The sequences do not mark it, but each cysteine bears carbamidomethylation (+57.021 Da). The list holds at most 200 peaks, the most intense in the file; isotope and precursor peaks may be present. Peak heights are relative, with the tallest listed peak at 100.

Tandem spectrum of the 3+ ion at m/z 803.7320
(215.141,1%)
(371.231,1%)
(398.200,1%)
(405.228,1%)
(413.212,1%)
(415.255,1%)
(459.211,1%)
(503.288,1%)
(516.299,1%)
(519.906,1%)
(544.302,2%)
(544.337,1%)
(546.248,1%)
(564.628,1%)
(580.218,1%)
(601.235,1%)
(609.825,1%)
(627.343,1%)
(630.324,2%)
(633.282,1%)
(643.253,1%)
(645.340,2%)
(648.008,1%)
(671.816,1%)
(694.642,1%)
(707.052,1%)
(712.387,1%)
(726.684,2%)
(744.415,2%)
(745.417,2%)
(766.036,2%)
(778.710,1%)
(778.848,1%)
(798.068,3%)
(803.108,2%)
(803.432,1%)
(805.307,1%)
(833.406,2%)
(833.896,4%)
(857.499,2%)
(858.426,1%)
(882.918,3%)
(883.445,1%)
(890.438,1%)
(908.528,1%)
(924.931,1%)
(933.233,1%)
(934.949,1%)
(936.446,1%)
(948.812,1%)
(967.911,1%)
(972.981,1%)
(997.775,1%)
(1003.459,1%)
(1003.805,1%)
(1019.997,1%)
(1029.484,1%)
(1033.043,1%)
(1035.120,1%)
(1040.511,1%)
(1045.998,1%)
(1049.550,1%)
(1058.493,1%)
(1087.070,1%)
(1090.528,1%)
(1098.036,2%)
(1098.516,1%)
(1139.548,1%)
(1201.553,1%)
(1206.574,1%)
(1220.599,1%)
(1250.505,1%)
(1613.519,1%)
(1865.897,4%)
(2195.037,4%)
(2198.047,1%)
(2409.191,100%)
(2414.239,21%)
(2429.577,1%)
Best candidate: LTDK[+86.0368]TVIGCSGFHGDCLTLTK
Probability correct: 40%
Observed mass: 2408.174 Da
Ion assignments:
b2: 215.141
b4: 544.302
b5-18: 627.343
b5: 645.340
b6: 744.415
y20^3: 766.036
parent-17^3: 798.068
y15^2: 833.406
b7: 857.499
y16^2: 882.918
y8-17: 890.438
y17-17^2: 924.931
y18^2: 1040.511
y19^2: 1098.036
y20-18^2: 1139.548
y17: 1865.897
y19: 2195.037
parent: 2409.191

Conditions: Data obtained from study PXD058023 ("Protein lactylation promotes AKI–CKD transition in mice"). organism=Mus musculus. Digestion was done with trypsin. MS/MS acquired on timsTOF Pro. Fragments with a clear isotope pattern were recalculated as singly charged ions.